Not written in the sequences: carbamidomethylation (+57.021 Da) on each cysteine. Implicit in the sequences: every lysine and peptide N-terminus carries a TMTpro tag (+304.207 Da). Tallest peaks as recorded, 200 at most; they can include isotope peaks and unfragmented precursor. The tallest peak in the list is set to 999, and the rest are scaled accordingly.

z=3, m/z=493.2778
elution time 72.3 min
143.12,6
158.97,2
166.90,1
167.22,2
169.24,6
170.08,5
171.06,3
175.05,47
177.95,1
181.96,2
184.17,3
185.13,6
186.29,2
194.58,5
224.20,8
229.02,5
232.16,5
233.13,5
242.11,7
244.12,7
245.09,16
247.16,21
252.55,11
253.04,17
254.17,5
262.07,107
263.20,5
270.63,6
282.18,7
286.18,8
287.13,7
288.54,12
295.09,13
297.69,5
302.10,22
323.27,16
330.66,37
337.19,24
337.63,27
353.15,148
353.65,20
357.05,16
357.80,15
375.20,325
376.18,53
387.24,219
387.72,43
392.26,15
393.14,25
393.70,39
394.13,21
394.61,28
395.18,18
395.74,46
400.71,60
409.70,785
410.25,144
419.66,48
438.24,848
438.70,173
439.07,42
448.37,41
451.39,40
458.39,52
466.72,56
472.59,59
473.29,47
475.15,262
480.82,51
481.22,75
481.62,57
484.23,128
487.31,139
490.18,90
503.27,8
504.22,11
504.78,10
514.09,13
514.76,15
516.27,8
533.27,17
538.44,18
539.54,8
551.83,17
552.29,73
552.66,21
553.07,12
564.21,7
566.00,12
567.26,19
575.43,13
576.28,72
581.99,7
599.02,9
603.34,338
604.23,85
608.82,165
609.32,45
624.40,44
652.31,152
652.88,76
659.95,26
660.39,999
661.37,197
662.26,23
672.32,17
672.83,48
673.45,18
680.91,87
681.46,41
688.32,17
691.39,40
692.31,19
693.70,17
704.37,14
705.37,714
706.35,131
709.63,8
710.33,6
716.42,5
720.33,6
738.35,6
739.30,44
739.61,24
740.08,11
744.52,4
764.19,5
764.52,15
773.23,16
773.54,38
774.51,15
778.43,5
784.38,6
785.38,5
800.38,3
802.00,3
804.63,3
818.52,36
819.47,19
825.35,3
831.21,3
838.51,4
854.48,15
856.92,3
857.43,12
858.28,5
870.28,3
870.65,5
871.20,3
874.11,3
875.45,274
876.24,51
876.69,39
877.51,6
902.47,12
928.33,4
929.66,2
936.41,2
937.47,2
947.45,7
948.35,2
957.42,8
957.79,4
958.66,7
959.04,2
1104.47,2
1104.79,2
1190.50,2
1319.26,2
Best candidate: AAEELGIDLSR (prob. 99%)
Elemental formula: C57[13C]7H109N15[15N]2O22
Intensity explained: 67%
Backbone bonds with an ion: 8 of 10
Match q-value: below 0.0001
Protein: DNA-directed RNA polymerase subunit beta (rpoB, A0A291QE99)
Location: 1142-1152
Protein's organism: Streptomyces formicae
Neutral mass: 1476.812 Da
Residues whose order the peaks leave open: A1-E3
Ions assigned:
175.05 → y1
262.07 → y2
302.10 → y5^2+
330.66 → y6^2+
353.15 → b4^2+
375.20 → y3
387.24 → y7^2+
400.71 → b5-H2O^2+
409.70 → b5^2+
438.24 → b6^2+
473.29 → y4-NH3
487.31 → precursor-H2O^3+
490.18 → y4
576.28 → b3
603.34 → y5
604.23 → y5 isotope
608.82 → b9^2+
652.31 → b10^2+
660.39 → y6
661.37 → y6 isotope
705.37 → b4
706.35 → b4 isotope
773.54 → y7
774.51 → y7 isotope
818.52 → b5
819.47 → b5 isotope
875.45 → b6

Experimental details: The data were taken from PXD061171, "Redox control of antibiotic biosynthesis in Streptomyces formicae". The sample was obtained from Streptomyces formicae. Sample conditions: material: whole-cell biomass; medium: SFM agar; time: 5 days growth. Protease: trypsin. Precursors were fragmented using CID; instrument: Orbitrap Eclipse. Fragment m/z values are accurate only to about 0.5.